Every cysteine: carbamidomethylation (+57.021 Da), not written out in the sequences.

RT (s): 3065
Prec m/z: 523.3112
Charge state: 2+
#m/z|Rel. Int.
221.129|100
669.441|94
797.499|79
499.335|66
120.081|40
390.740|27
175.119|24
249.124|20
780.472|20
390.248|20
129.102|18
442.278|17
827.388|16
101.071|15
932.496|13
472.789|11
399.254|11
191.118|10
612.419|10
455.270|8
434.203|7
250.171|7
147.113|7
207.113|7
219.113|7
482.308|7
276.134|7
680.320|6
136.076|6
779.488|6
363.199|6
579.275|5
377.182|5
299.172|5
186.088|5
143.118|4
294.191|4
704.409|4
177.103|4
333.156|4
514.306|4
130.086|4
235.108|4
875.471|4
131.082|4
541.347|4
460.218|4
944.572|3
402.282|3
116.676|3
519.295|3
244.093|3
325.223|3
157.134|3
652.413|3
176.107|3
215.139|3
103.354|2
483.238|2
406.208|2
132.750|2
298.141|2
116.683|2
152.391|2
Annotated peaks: 101.071 is Imm-Q | 120.081 is Imm-F | 175.119 is y1 | 186.088 is internal QG | 221.129 is a2 | 249.124 is b2 | 250.171 is y4^2+ | 276.134 is internal FQ | 299.172 is internal QGL | 325.223 is internal PVK | 333.156 is internal FQG | 377.182 is b3 | 390.740 is y7-17^2+ | 399.254 is y7^2+ | 402.282 is y3 | 406.208 is a4 | 434.203 is b4 | 472.789 is y8^2+ | 482.308 is y4-17 | 499.335 is y4 | 514.306 is p-18^2+ | 612.419 is y5 | 652.413 is y6-17 | 669.441 is y6 | 780.472 is y7-17 | 797.499 is y7 | 944.572 is y8
Potential peptides:
1. TFQGLPVKR, 99%
Precursor error: -0.2 ppm
Share of listed intensity explained: 72%
Cleavages seen: 7 of 8
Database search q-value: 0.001
From protein: Uncharacterized protein (AWC38_SpisGene4292, A0A2B4SPA7)
Position in protein: 369-377
Species: Stylophora pistillata
Peptide ends: one end was not made by the enzyme
Order not fixed by the main ion series: V7-K8

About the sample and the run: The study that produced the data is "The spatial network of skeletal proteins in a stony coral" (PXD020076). Species of origin: Stylophora pistillata. The sample: material: skeleton (cleaned skeletal powder); treatment: BS3 cross-linking; extract: EDTA-soluble skeletal organic matrix. The protease used was trypsin. Run on Q Exactive HF.